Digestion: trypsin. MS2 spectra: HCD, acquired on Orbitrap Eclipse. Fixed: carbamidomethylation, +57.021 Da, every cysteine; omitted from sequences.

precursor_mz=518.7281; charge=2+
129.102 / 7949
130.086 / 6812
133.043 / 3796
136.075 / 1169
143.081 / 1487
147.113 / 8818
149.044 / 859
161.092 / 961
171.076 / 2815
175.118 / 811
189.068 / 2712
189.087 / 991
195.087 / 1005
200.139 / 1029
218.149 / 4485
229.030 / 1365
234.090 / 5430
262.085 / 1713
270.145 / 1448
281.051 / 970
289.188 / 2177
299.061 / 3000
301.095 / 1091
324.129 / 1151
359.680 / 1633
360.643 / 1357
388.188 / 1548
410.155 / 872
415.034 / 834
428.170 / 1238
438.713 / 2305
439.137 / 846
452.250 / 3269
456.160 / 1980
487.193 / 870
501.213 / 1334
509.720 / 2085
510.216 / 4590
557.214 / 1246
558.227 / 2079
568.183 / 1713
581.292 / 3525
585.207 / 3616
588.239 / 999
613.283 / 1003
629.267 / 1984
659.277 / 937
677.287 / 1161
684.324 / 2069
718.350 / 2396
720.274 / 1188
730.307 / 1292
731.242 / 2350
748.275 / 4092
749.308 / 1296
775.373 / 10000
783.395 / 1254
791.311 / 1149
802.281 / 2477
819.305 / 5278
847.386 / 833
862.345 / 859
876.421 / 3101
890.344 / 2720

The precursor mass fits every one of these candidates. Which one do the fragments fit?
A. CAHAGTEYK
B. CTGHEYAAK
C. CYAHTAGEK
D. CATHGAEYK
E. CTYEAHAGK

Which one? B, CTGHEYAAK.

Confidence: confident, 99%
Fragment matches: 129.10 y1-H2O | 130.09 y1-NH3 | 133.04 a1 | 136.08 Y immonium | 143.08 internal-AA | 147.11 y1 | 195.09 internal-GH | 200.14 y2-H2O | 218.15 y2 | 234.09 a2 | 262.09 b2 | 289.19 y3 | 301.10 b3-H2O | 324.13 internal-GHE | 359.68 y6^2 | 388.19 y7^2 | 410.16 b7^2 | 428.17 a4 | 438.71 y8^2 | 452.25 y4 | 456.16 b4 | 487.19 internal-GHEY | 509.72 precursor-H2O^2 | 510.22 precursor-NH3^2 | 557.21 a5 | 581.29 y5 | 585.21 b5 | 718.35 y6 | 720.27 a6 | 748.28 b6 | 775.37 y7 | 791.31 a7 | 819.31 b7 | 862.35 a8 | 876.42 y8 | 890.34 b8